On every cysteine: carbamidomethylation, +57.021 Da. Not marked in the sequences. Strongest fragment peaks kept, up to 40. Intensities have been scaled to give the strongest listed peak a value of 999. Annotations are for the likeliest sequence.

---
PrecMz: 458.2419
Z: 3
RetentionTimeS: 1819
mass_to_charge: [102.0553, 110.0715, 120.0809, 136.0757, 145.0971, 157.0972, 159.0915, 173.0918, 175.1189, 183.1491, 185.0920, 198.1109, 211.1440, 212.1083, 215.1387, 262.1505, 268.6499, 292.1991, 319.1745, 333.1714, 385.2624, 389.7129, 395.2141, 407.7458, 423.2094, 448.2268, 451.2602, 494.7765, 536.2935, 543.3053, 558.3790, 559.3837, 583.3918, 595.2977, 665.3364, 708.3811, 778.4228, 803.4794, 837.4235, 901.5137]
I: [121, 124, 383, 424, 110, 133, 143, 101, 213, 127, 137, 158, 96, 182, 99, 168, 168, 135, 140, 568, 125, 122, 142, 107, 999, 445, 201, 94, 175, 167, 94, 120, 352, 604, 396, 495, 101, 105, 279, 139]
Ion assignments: E immonium (102.0553) | H immonium (110.0715) | F immonium (120.0809) | b1 (157.0972) | W immonium (159.0915) | y1 (175.1189) | y2 (262.1505) | b4^2 (268.6499) | b5^2 (333.1714) | b6^2 (389.7129) | y3 (448.2268) | y4 (595.2977) | b5 (665.3364) | y5 (708.3811) | b6 (778.4228) | y6 (837.4235)
Putative peptide: [+43.0058]-LEHLELFWSR (prob. 0.90)
Modified residues: carbamylation on the N-terminus
Molecular formula: C64H93N17O17
Precursor mass error: +7.5 ppm
Matched intensity: 50%
Protein: Clathrin heavy chain 2 (CLTCL1, P53675)
Residues: 1333-1342
Protein's organism: Homo sapiens
Residues whose order the peaks leave open: E2-L4

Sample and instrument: Source species: Homo sapiens. Experimental condition: run type: fraction series; strain: MHCC97H; material: cells; health: hepatocellular carcinoma; method: Q Exactive, data-dependent LC-MS/MS; fraction: fraction 12. The peptide ions were fragmented by HCD.